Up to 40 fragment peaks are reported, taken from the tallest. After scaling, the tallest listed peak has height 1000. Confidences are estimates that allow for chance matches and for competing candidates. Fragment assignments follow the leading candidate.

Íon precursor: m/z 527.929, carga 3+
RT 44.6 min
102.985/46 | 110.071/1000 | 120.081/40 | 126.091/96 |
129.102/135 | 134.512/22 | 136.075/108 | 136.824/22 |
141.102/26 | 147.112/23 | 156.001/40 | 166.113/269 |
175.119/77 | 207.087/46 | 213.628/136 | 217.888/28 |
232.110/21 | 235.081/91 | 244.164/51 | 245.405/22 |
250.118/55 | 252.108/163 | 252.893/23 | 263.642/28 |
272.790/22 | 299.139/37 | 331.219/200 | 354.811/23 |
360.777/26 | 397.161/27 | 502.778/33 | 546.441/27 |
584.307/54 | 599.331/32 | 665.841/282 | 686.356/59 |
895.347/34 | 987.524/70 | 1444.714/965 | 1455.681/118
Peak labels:
ion	m/z
y1+ +R	175.119
y2+ +R	331.219
y2++	166.113
y8++	502.778
y9++ +Y	584.307
y10++ +Y	665.841
y11+ +N	1444.714
b2+ +HN	252.108
y5-NH3+	686.356
y8-NH3+	987.524
b2-NH3+	235.081
b3-H2O+	397.161
H immonium	110.071
K(ac)-NH3 immonium	126.091
Y immonium	136.075
Likeliest peptide: HNYYTSISK[+42.0106]DRR
Match confidence: 99%
Calculated mass: 1580.7696 Da; Share of listed intensity explained: 76%; Bonds covered: 6 of 11; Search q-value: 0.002; Protein match: Phosphoglycerate mutase 2 (Pgam2, O70250); Residues: 130-141

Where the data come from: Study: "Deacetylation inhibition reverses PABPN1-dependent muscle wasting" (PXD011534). The sample was sourced from Mus musculus. The sample: genotype: PABPN1 knockdown (shRNA); extract: acetyl-lysine peptide enrichment. For digestion, trypsin was used. MS/MS acquired on Q Exactive.